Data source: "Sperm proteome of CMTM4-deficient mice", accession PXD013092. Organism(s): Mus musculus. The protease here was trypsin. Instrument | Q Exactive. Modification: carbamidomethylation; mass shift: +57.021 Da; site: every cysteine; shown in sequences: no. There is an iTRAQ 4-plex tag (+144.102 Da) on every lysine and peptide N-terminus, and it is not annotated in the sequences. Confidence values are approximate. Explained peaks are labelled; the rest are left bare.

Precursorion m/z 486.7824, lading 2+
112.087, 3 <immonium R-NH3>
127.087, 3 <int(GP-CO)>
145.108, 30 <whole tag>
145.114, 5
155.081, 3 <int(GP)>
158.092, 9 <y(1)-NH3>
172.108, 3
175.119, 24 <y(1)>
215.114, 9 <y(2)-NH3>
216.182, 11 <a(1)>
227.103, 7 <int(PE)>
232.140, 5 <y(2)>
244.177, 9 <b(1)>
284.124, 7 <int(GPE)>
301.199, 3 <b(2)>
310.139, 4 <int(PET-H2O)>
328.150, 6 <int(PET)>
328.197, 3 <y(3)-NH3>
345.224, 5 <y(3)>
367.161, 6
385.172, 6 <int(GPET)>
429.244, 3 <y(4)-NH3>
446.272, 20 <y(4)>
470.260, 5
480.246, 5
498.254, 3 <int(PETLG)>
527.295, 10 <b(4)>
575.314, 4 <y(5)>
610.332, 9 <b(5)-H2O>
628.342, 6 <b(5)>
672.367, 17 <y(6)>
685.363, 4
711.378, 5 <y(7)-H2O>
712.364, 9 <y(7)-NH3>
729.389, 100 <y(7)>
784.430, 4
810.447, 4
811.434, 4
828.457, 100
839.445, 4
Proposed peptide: VGPETLGR
How sure: 99%
Chemical formula: C39[13C]3H73N12[15N]O13 | Calculated monoisotopic mass: 971.5522 Da | Error: -2.0 ppm | Explained intensity: 70% | From protein: ATP synthase F(1) complex catalytic subunit beta, mitochondrial (Atp5f1b, P56480) | Organism: Mus musculus | Observed mass: 971.550 Da | Peptide ends: one end was not made by the enzyme | Residues whose order the peaks leave open: none